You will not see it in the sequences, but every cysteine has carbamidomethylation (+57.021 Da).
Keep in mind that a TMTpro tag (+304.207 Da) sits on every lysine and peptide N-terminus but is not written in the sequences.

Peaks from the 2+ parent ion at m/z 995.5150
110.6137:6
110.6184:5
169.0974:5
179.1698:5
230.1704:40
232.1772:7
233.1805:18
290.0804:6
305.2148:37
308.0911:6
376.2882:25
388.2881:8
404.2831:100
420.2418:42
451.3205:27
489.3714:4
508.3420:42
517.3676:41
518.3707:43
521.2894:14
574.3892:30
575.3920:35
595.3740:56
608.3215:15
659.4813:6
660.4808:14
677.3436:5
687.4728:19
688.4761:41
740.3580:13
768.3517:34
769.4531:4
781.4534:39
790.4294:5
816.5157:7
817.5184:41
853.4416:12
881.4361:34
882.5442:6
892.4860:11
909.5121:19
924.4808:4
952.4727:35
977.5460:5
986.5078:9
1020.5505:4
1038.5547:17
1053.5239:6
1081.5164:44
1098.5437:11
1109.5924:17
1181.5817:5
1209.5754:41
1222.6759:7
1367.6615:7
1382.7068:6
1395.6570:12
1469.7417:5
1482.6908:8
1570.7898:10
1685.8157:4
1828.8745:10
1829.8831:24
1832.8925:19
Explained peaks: 305.2148: whole tag; 420.2418: b1; 451.3205: y1; 508.3420: y2; 521.2894: b2; 595.3740: y3; 608.3215: b3; 740.3580: a4; 768.3517: b4; 781.4534: y4; 853.4416: a5; 881.4361: b5; 892.4860: y5-NH3; 909.5121: y5; 924.4808: a6; 952.4727: b6; 986.5078: parent-H2O^2; 1020.5505: y6-H2O; 1038.5547: y6; 1053.5239: a7; 1081.5164: b7; 1109.5924: y7; 1181.5817: a8; 1209.5754: b8; 1222.6759: y8; 1367.6615: a9; 1382.7068: y9; 1395.6570: b9; 1469.7417: y10; 1482.6908: b10; 1570.7898: y11
Suggested sequence: DTSCLAEQWSGK (very strong, 99%)
Modified residues: only the fixed ones
Matched intensity: 51%
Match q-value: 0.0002
Source protein: Protein canopy homolog 3 (CNPY3, Q9BT09)
Location: 203-214
Protein's organism: Homo sapiens
Measured neutral mass: 1989.015 Da
Order not shown by the fragments: none

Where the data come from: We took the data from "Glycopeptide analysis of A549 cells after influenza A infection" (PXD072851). Experimental condition: organism: Homo sapiens; influenza A virus; strain: A549; material: cells; fraction: F14. Protein cleavage by trypsin. Peptide fragmentation: HCD.